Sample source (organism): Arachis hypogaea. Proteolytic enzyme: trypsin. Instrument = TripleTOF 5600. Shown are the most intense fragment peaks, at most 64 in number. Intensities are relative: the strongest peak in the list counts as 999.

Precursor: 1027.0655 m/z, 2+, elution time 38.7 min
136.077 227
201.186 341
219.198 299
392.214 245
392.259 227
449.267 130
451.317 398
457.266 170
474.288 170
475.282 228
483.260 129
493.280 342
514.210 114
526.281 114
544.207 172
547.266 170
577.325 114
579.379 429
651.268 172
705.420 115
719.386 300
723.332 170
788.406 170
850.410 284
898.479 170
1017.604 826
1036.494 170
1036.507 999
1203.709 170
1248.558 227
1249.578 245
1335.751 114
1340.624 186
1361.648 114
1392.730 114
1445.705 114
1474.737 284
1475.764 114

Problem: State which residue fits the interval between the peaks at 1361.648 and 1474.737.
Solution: A difference of 113.089 is observed; it matches leucine or isoleucine (L/I), residue mass 113.084.

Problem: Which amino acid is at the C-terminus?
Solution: Lysine (K).

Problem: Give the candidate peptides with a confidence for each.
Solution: (itraq8)-STPEMWPDLIQK(itraq8) 0.99

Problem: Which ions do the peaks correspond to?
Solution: 451.32 is y1, 579.38 is y2, 1203.71 is y7, 719.39 is b4, 1036.51 is b6, 1361.65 is b9, 1474.74 is b10, 475.28 is b2-18

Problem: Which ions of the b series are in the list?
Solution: b4, b6, b9 and b10.

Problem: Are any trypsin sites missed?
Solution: None.